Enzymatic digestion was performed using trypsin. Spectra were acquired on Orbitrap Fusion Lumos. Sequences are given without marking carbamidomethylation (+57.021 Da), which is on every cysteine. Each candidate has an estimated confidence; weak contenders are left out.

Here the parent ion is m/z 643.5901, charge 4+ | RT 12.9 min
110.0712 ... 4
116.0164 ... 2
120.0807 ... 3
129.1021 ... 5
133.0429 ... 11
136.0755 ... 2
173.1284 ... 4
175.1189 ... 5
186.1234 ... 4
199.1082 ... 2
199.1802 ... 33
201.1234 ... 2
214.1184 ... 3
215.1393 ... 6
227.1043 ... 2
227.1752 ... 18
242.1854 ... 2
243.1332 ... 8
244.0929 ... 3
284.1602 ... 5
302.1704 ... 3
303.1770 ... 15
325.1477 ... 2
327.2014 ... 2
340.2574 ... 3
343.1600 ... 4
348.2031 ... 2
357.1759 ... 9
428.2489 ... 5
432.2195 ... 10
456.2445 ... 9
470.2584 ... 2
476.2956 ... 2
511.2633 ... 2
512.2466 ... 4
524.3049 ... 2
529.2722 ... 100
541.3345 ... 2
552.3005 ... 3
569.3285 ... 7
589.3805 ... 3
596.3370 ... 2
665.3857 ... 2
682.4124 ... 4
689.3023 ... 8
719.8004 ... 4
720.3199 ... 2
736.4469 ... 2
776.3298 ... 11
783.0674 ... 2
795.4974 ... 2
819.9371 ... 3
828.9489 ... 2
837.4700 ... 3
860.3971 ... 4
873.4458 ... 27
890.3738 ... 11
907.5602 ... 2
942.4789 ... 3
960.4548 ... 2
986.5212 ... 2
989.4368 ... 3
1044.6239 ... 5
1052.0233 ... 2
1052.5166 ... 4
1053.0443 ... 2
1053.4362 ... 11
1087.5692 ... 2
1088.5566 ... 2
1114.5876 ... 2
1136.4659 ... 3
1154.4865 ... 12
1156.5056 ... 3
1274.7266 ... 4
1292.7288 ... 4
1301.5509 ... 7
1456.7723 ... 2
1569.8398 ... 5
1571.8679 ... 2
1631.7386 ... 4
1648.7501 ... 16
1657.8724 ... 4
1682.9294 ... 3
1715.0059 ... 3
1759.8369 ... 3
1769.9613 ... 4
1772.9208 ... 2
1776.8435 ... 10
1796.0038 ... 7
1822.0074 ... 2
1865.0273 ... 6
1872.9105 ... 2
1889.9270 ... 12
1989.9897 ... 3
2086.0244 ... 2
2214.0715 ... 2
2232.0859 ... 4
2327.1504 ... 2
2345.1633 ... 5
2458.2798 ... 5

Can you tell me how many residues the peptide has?
Number of residues: 22.

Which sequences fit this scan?
ILLENVLKPLHFTYNSCPEGAR
Assignment confidence: almost certain, 99%

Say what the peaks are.
175.12 is y1, 303.18 is y3, 432.22 is y4, 529.27 is y5, 689.30 is y6, 776.33 is y7, 890.37 is y8, 1053.44 is y9, 1154.49 is y10, 1301.55 is y11, 1648.75 is y14, 1776.84 is y15, 1889.93 is y16, 1052.02 is y18 2+, 2232.09 is y19, 2345.16 is y20, 227.18 is b2, 340.26 is b3, 682.41 is b6, 795.50 is b7, 1796.00 is b15, 511.26 is y5-H2O, 512.25 is y5-NH3, 1136.47 is y10-H2O, 1631.74 is y14-NH3, 1872.91 is y16-NH3, 2086.02 is y18-NH3, 2214.07 is y19-H2O, 2327.15 is y20-H2O, 665.39 is b6-NH3, 1865.03 is b16-H2O, 199.18 is a2, 186.12 is int(NV-CO), 199.11 is int(PE-CO), 214.12 is int(NV), 215.14 is int(LE-CO), 227.10 is int(PE), 242.19 is int(LK), 243.13 is int(LE), 244.09 is int(EN), 325.15 is int(ENV-H2O), 327.20 is int(NVL), 343.16 is int(ENV), 348.20 is int(PLH), 357.18 is int(LEN), 456.24 is int(LENV), 470.26 is int(LLEN), 476.30 is int(KPLH), 110.07 is imm(H), 120.08 is imm(F), 133.04 is imm(C(cam)), 136.08 is imm(Y), 1052.52 is y18 2+ isotope

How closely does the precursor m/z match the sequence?
Calculated m/z 643.5902 implies an error of -0.1 ppm.

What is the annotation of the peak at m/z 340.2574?
The ion observed at m/z 340.2574 is b3. It represents the first 3 residues (ILL), charge 1+.